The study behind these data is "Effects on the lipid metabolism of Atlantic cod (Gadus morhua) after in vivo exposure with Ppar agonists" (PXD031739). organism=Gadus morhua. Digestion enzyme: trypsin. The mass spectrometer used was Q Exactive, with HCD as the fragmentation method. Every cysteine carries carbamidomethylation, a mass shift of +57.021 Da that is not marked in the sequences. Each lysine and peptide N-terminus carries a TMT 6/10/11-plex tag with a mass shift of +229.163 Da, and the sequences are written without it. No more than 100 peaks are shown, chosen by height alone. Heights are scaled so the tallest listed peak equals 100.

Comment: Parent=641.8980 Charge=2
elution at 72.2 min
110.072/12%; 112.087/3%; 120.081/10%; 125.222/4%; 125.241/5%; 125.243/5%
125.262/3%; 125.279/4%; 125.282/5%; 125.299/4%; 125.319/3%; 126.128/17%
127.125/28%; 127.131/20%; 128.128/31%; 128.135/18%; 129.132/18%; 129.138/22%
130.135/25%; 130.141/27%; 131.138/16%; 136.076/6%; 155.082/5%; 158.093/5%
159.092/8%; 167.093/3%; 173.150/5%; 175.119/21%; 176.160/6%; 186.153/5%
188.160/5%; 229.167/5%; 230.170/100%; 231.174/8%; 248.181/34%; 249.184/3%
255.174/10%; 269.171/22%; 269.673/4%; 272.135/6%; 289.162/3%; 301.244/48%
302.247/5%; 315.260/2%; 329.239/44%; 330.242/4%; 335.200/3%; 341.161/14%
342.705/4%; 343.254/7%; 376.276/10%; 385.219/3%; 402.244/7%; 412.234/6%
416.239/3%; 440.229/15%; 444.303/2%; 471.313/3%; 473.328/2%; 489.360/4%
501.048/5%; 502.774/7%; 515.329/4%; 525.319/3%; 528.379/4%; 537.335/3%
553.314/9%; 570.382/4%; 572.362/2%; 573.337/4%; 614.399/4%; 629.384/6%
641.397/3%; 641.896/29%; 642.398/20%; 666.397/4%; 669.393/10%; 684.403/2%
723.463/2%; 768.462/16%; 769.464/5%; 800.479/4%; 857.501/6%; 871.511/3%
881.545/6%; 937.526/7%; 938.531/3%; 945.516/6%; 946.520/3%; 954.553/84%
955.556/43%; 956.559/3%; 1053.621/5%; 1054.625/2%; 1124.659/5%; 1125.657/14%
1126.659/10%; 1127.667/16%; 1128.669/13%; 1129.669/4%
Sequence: VPGWVILNR
Certainty: 99%
Molecular formula: C58[13C]4H100N15[15N]O13; Calculated mass: 1281.7760 Da; Precursor mass error: +4.2 ppm; Backbone bonds with an ion: 8 of 8; Stretches of unproven order: none
Peak labels: imm(R-NH3) (112.087); reporter (126.128); reporter (127.125); reporter (127.131); reporter (128.128); reporter (128.135); reporter (129.132); reporter (129.138); reporter (130.135); reporter (130.141); reporter (131.138); y1-NH3 (158.093); imm(W) (159.092); y1 (175.119); cleaved tag (230.170); cleaved tag M+1 (231.174); y2-NH3 (272.135); y2 (289.162); a1 (301.244); a1 M+1 (302.247); b1 (329.239); b1 M+1 (330.242); int PGW (341.161); y3-NH3 (385.219); y3 (402.244); int PGWV (440.229); y4 (515.329); int PGWVI (553.314); y5 (614.399); a4 (641.397); precursor++ (641.896); precursor++ M+1 (642.398); int PGWVIL (666.397); b4 (669.393); b5 (768.462); b5 M+1 (769.464); y6 (800.479); y7 (857.501); b6 (881.545); y8-NH3 (937.526); y8-NH3 M+1 (938.531); y8 (954.553); y8 M+1 (955.556); y8 M+2 (956.559)